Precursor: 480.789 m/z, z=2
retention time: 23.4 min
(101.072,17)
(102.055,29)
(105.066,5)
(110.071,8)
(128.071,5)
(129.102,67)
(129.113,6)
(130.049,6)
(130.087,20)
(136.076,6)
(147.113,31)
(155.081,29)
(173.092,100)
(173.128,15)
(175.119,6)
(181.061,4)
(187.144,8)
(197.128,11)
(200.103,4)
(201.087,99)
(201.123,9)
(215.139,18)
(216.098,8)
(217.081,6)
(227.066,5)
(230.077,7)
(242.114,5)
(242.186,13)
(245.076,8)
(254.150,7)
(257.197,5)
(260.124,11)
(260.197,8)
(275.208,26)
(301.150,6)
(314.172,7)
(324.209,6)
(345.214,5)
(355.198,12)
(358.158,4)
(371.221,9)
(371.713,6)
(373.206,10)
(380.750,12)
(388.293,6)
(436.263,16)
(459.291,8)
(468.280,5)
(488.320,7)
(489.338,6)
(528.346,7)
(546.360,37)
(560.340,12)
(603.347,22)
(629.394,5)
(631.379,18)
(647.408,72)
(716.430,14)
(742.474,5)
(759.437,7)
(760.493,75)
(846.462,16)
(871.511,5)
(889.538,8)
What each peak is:
  147.113 y1 +K
  275.208 y2 +K
  388.293 y3 +L
  489.338 y4 +T
  546.360 y5 +G
  647.408 y6 +T
  324.209 y6^2
  760.493 y7 +L
  380.750 y7^2
  889.538 y8 +E
  201.087 b2 +AE
  314.172 b3 +L
  129.102 y1-H2O
  130.087 y1-NH3
  257.197 y2-H2O
  528.346 y5-H2O
  629.394 y6-H2O
  742.474 y7-H2O
  436.263 y8-H2O^2
  173.092 a2
  187.144 int LT-CO
  197.128 int LT-H2O
  215.139 int LT
  242.114 int TGT-H2O
  242.186 int LK
  260.124 int TGT
  373.206 int LTGT
  102.055 immonium E
Candidate: AELTGTLKK (confidence 99%)
Molecular formula: C42H77N11O14
Matched intensity: 69%
Bond coverage: 8 of 8
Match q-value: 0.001
Measured neutral mass: 959.563 Da
Cleavage: one end was not made by the enzyme
Order not shown by the fragments: none

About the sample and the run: Protein cleavage by trypsin.